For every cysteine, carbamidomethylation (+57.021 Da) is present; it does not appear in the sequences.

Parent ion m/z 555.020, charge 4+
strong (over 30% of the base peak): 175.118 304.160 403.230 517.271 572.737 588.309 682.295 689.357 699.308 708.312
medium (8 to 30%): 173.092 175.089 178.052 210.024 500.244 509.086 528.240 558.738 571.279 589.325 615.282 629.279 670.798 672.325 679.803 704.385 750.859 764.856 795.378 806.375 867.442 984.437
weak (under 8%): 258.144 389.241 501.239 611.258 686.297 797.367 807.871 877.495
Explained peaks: y1 +R (175.118); y2 +E (304.160); y3 +V (403.230); y4 +N (517.271); y5 +A (588.309); y6 +T (689.357); y17+++ (672.325); b8 (984.437); b9++ +C (572.737); b10++ +I (629.279); b11++ +T (679.803); b12++ +G (708.312); b13++ +I (764.856); y4-NH3 (500.244); y5-NH3 (571.279); b11-H2O++ (670.798); b12-H2O++ (699.308); b14-H2O++ (806.375); a2 (175.089); TA internal (173.092)
Best hit: AMDMLREHCITGITANVER, probability 0.99
Calculated monoisotopic mass: 2216.0500 Da
Bonds covered: 12 of 18
From protein: Aspartate ammonia-lyase (aspA, Q9HTD7)
Taxon: Pseudomonas aeruginosa
Neutral mass: 2216.051 Da
Stretches of unproven order: A1-M2, D3-H8

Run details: This sample is of Pseudomonas aeruginosa PAO1 origin. Sample conditions: strain: PAO1; material: cell lysate; medium: iron-starvation medium. The digest was prepared with trypsin. What were the spectra measured on? Q Exactive.